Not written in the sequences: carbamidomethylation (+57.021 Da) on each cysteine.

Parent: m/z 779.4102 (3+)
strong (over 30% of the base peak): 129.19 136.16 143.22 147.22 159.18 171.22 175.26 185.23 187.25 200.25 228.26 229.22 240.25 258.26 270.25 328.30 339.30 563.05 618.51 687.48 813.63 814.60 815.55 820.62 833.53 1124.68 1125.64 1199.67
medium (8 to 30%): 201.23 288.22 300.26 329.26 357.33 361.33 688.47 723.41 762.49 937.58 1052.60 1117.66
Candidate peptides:
  AVSVLNLGTIDEPGHADNTATLK (0.90)
Calculated monoisotopic mass: 2335.2020 Da; Bonds covered: 9 of 22; Protein's organism: Escherichia coli; Observed mass: 2335.209 Da
Fragment annotation: 129.19 is y1-H2O, 143.22 is a2, 147.22 is y1, 171.22 is b2, 240.25 is b3-H2O, 258.26 is b3, 339.30 is b4-H2O, 357.33 is b4, 361.33 is y3, 563.05 is y11++, 762.49 is y7, 820.62 is y16++, 833.53 is y8, 1124.68 is y11, 1125.64 is y11 13C

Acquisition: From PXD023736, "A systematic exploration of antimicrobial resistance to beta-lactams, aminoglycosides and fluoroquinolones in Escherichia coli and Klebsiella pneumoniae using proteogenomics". Species sampled: Escherichia coli. The sample: material: cell pellet; medium: Mueller-Hinton II broth; time: overnight culture. Cleavage enzyme: trypsin. Acquired on Orbitrap Fusion Lumos with HCD. Fragment masses are of low resolution, good to about 0.5 m/z.